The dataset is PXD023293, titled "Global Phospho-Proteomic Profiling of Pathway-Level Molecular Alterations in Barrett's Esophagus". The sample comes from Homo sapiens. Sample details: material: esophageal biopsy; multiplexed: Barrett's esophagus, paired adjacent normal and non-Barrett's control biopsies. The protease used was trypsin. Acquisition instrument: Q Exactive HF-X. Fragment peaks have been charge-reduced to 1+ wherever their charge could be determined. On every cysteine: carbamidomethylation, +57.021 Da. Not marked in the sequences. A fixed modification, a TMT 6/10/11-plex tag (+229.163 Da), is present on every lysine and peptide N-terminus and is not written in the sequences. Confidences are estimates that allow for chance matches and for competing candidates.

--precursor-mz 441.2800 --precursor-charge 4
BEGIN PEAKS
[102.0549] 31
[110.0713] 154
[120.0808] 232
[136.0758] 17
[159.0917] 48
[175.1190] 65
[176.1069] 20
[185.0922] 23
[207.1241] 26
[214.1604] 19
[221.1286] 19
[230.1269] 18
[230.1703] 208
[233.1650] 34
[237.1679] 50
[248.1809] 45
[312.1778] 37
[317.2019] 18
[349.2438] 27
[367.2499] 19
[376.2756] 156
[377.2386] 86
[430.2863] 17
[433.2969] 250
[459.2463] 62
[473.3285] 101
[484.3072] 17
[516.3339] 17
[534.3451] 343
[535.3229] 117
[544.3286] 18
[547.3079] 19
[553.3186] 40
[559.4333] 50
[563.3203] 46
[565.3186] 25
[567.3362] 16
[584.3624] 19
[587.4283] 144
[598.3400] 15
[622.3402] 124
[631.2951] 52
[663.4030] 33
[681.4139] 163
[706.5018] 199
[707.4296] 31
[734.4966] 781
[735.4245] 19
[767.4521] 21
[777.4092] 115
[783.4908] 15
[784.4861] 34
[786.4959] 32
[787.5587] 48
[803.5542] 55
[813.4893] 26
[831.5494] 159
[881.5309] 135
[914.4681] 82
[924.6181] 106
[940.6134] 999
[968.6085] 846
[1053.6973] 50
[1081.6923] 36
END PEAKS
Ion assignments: immonium H = 110.0713, immonium F = 120.0808, tag ion = 230.1703, y1 = 376.2756, y2 = 433.2969, y3-H2O = 516.3339, y3 = 534.3451, a1 = 559.4333, b1 = 587.4283, y4-H2O = 663.4030, y4 = 681.4139, a2 = 706.5018, b2 = 734.4966, a3 = 803.5542, b3 = 831.5494, a4 = 940.6134, b4 = 968.6085, a5 = 1053.6973, b5 = 1081.6923
Ranked matches:
  KFPHLFTGK (confidence 0.99)
PTMs: only the fixed ones
Share of listed intensity explained: 71%
Backbone bonds with an ion: 8 of 8
Residues the ladder does not order: none